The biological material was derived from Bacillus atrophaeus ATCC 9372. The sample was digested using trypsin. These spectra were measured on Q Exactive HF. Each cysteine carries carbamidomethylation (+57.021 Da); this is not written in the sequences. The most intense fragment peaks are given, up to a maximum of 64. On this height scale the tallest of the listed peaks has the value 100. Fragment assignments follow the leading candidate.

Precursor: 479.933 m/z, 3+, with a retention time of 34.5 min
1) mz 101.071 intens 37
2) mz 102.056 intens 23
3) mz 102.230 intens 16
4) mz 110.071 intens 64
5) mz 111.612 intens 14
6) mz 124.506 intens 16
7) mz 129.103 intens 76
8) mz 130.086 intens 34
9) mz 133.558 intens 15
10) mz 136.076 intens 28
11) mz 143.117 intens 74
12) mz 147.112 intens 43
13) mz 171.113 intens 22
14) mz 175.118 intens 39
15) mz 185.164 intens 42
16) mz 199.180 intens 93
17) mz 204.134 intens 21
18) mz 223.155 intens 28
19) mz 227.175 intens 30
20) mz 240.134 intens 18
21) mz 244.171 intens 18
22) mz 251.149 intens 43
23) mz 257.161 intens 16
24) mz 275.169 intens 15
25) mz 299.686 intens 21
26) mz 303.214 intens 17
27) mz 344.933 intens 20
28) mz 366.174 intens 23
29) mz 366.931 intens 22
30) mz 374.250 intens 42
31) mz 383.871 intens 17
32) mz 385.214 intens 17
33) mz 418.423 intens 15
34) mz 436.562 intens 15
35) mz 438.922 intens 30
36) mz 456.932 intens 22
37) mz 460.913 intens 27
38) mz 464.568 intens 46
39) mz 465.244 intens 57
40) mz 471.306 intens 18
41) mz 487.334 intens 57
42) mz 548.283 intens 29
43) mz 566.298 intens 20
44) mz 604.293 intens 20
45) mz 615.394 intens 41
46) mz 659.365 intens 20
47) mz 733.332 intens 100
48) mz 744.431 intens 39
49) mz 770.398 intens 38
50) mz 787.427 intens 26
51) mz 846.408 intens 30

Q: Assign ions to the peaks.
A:
y_1	175.118
y_2	303.214
y_3	374.250
y_4	487.334
y_4++	244.171
y_5	615.394
y_6	744.431
b_2	251.149
b_3	366.174
b_4	465.244
b_5	566.298
y_5-NH3++	299.686
b_5-H2O	548.283
a_2	223.155
imm Q	101.071
imm E	102.056
imm H	110.071

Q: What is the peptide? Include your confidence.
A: HLDVTQEQLAKR - 99%

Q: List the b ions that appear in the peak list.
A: b2, b3, b4 and b5.

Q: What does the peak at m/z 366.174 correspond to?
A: The signal at m/z 366.174 corresponds to b_3, namely the first 3 residues (HLD), charge 1+.

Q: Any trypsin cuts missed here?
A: missed=1; after K11.

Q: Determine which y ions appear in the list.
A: y1, y2, y3, y4, y5 and y6.